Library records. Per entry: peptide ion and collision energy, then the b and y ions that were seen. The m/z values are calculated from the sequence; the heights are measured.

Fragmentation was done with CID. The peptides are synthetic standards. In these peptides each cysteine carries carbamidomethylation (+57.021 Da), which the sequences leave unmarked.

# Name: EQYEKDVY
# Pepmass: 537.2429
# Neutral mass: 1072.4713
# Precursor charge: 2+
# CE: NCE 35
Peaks
[182.081 100] y1
[258.108 9] b2
[281.150 13] y2
[327.161 1] y5 2+
[396.177 3] y3
[397.172 1] b6 2+
[408.692 16] y6 2+
[421.172 2] b3
[446.706 10] b7 2+
[472.722 12] y7 2+
[524.271 57] y4
[550.214 1] b4
[653.314 33] y5
[678.309 1] b5
[793.336 7] b6
[816.377 60] y6
[892.405 49] b7
[944.436 1] y7

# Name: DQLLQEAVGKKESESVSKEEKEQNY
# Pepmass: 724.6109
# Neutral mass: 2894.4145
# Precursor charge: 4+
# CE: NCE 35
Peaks
[244.093 100] b2
[296.124 8] y2
[341.164 2] y5 2+
[356.505 4] y8 3+
[357.177 74] b3
[385.516 2] y9 3+
[404.231 1] b11 3+
[405.685 1] y6 2+
[418.538 1] y10 3+
[424.183 5] y3
[447.245 2] b12 3+
[447.549 2] y11 3+
[470.206 20] y7 2+
[470.261 20] b4
[476.256 2] b13 3+
[490.563 2] y12 3+
[519.270 3] b14 3+
[519.574 3] y13 3+
[534.254 11] y8 2+
[548.281 2] b15 3+
[553.225 5] y4
[562.588 2] y14 3+
[577.770 11] y9 2+
[581.304 6] b16 3+
[598.320 9] b5
[605.286 6] y15 3+
[605.843 12] b11 2+
[610.314 6] b17 3+
[627.304 7] y10 2+
[653.013 11] b18 3+
[666.992 31] y17 3+
[681.320 22] y5
[700.015 12] y18 3+
[713.880 7] b13 2+
[723.694 3] y19 3+
[727.362 8] b6
[739.041 16] b20 3+
[766.708 45] y20 3+
[778.857 28] y13 2+
[781.739 25] b21 3+
[798.399 35] b7
[821.918 5] b15 2+
[824.754 44] b22 3+
[871.452 17] b16 2+
[897.468 17] b8
[905.454 68] b24 3+
[907.426 33] y15 2+
[914.968 12] b17 2+
[927.470 4] y24 3+
[939.405 71] y7
[954.489 5] b9
[971.474 5] y16 2+
[979.015 37] b18 2+
[999.984 39] y17 2+
[1043.537 3] b19 2+
[1049.519 20] y18 2+
[1067.500 11] y8
[1082.584 3] b10
[1085.037 12] y19 2+
[1108.058 4] b20 2+
[1149.558 23] y20 2+
[1154.532 15] y9
[1172.106 3] b21 2+
[1210.679 1] b11
[1213.588 6] y21 2+
[1236.627 3] b22 2+
[1253.601 2] y10
[1300.656 1] b23 2+
[1339.722 1] b12
[1340.633 2] y11
[1357.678 1] b24 2+
[1390.701 1] y24 2+
[1426.754 1] b13
[1469.675 1] y12
[1556.708 1] y13
[1685.750 1] y14

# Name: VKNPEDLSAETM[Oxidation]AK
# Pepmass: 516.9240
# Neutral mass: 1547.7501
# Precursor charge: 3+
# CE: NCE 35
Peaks
[147.113 1] y1
[183.096 2] y3 2+
[218.150 4] y2
[228.171 9] b2
[233.620 1] y4 2+
[284.658 3] b5 2+
[298.141 4] y5 2+
[333.660 19] y6 2+
[342.172 15] b6 2+
[342.214 15] b3
[365.185 11] y3
[377.176 32] y7 2+
[398.714 24] b7 2+
[433.718 28] y8 2+
[439.266 1] b4
[442.230 34] b8 2+
[466.233 47] y4
[477.748 26] b9 2+
[491.232 7] y9 2+
[542.269 17] b10 2+
[555.753 1] y10 2+
[568.309 9] b5
[592.793 12] b11 2+
[595.276 100] y5
[604.279 10] y11 2+
[661.301 31] y12 2+
[666.311 76] b12 2+
[666.313 76] y6
[683.336 18] b6
[701.830 7] b13 2+
[725.348 9] y13 2+
[753.345 55] y7
[796.420 32] b7
[866.429 3] y8
[883.452 15] b8
[954.489 4] b9
[981.456 2] y9
[1083.532 1] b10
[1110.498 1] y10
[1184.579 1] b11
[1321.594 1] y12

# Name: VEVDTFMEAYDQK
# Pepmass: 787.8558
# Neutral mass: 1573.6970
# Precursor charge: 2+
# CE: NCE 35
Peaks
[229.118 14] b2
[275.171 13] y2
[328.187 18] b3
[377.174 1] y6 2+
[390.198 64] y3
[442.695 12] y7 2+
[443.214 19] b4
[516.229 6] y8 2+
[544.261 27] b5
[553.262 100] y4
[624.266 93] y10 2+
[624.299 93] y5
[673.800 48] y11 2+
[691.330 54] b6
[753.341 98] y6
[822.370 27] b7
[884.382 96] y7
[951.413 54] b8
[1022.450 50] b9
[1031.450 77] y8
[1132.498 43] y9
[1185.513 75] b10
[1247.525 73] y10
[1300.540 39] b11
[1346.593 80] y11
[1428.599 16] b12
[1475.636 1] y12

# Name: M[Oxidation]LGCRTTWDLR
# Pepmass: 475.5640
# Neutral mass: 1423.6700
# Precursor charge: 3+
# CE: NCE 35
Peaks
[175.119 2] y1
[202.119 1] y3 2+
[261.127 12] b2
[288.203 58] y2
[295.158 3] y4 2+
[318.148 3] b3
[345.682 2] y5 2+
[368.167 2] b6 2+
[396.206 3] y6 2+
[403.230 9] y3
[418.691 11] b7 2+
[478.179 1] b4
[511.731 1] b8 2+
[554.272 9] y8 2+
[569.244 48] b9 2+
[582.783 100] y9 2+
[589.309 12] y4
[625.786 3] b10 2+
[634.280 2] b5
[639.325 11] y10 2+
[690.357 3] y5
[735.328 1] b6
[791.405 1] y6
[836.375 2] b7

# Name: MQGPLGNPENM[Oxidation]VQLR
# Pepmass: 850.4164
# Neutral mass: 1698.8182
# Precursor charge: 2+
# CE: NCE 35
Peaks
[260.106 1] b2
[288.203 4] y2
[317.128 1] b3
[414.181 1] b4
[416.262 10] y3
[453.229 1] y7 2+
[501.755 3] y8 2+
[515.330 5] y4
[527.265 2] b5
[558.777 1] y9 2+
[584.286 3] b6
[587.288 5] y10 2+
[643.830 1] y11 2+
[662.365 7] y5
[692.356 21] y12 2+
[698.329 9] b7
[720.867 88] y13 2+
[776.408 10] y6
[784.896 7] y14 2+
[795.382 2] b8
[905.451 2] y7
[924.424 4] b9
[1002.504 100] y8
[1038.467 3] b10
[1116.547 28] y9
[1173.568 26] y10
[1185.503 3] b11
[1284.571 5] b12
[1286.652 2] y11
[1383.705 3] y12
[1412.630 4] b13
[1440.726 7] y13
[1525.714 6] b14

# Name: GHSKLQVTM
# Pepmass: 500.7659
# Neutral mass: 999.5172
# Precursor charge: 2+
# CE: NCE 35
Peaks
[150.058 6] y1
[195.088 33] b2
[251.106 34] y2
[262.153 2] b5 2+
[282.120 6] b3
[326.182 1] b6 2+
[350.174 6] y3
[360.210 1] y6 2+
[375.716 22] b7 2+
[403.726 17] y7 2+
[410.215 3] b4
[426.240 100] b8 2+
[472.255 14] y8 2+
[478.233 8] y4
[523.299 7] b5
[591.317 3] y5
[651.357 18] b6
[719.412 13] y6
[750.426 56] b7
[806.444 64] y7
[851.473 9] b8
[943.503 1] y8